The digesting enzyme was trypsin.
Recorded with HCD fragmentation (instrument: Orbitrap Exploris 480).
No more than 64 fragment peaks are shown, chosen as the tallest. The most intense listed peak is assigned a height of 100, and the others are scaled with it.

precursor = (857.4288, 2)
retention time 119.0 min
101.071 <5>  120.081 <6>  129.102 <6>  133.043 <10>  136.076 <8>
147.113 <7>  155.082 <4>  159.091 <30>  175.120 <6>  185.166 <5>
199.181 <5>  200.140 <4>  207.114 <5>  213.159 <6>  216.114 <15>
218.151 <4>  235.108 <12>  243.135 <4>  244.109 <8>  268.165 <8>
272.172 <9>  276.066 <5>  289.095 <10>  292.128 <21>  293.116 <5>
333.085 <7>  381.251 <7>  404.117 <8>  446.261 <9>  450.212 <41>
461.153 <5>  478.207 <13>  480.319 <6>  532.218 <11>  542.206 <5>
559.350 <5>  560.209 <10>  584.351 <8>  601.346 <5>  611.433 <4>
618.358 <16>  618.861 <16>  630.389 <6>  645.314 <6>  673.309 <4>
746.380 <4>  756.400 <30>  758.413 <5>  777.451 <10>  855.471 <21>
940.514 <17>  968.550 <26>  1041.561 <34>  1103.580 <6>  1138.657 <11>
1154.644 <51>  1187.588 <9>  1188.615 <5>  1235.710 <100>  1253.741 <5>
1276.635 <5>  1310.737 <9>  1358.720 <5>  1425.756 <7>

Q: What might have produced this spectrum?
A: AGC[+57.0215]DGVLTYFAIEVAK (0.99)

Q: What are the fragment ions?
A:
1235.71,y11-H2O
1154.64,y10
1041.56,y9
940.51,y8
618.86,y11-H2O 2+ isotope
618.36,y11-H2O 2+
532.22,a6
133.04,imm(C(cam))
777.45,y7
560.21,b6
289.10,b3
1310.74,y12
446.26,y4
404.12,b4
136.08,imm(Y)
1425.76,y13
333.09,internal-GC[+57.0215]D
147.11,y1
129.10,y1-H2O
213.16,internal-VL
120.08,imm(F)
630.39,y6
559.35,y5
101.07,a2
276.07,internal-C[+57.0215]D
185.17,internal-VL-CO
542.21,b6-H2O
461.15,b5
673.31,b7
200.14,y2-H2O
243.14,internal-IE
218.15,y2

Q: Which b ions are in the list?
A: b3, b4, b5, b6 and b7.

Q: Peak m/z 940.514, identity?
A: m/z 940.514 represents y8, namely the last 8 residues (YFAIEVAK), charge 1+.

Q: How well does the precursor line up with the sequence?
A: Theoretical m/z = 857.4295, thus error = -0.8 ppm.

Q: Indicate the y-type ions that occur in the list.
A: y1, y2, y4, y5, y6, y7, y8, y9, y10, y12 and y13.